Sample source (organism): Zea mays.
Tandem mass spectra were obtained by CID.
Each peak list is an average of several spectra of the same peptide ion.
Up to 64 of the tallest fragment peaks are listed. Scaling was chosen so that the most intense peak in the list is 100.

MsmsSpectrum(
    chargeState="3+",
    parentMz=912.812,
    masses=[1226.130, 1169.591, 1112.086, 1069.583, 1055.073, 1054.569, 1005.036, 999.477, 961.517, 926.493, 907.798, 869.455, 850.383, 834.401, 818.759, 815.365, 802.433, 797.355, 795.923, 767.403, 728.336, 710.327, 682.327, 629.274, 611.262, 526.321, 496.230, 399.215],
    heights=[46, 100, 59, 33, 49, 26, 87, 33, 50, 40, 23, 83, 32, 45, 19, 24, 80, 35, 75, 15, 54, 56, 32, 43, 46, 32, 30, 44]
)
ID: EGVLDDVSAIFGLHVDPGLPVGTVSSR [probable, 90%]
Calculated monoisotopic mass: 2735.4130 Da
Share of listed intensity explained: 86%
Stretches of unproven order: E1-V3, A9-I10, L13-D16, P17-L19, P20-R27
Peak labels: [(1169.591, "y23²⁺"), (1005.036, "y20²⁺"), (869.455, "y17²⁺"), (802.433, "y8"), (795.923, "y16²⁺"), (1112.086, "y22²⁺"), (710.327, "b7-H2O"), (728.336, "b7"), (961.517, "y19²⁺"), (1055.073, "y21²⁺ M+1"), (611.262, "b6-H2O"), (1226.130, "y24²⁺"), (834.401, "b16²⁺"), (399.215, "b4"), (629.274, "b6"), (797.355, "b8-H2O"), (999.477, "b10"), (1069.583, "y11"), (496.230, "b5-H2O"), (1054.569, "y21²⁺"), (815.365, "b8"), (767.403, "y15²⁺")]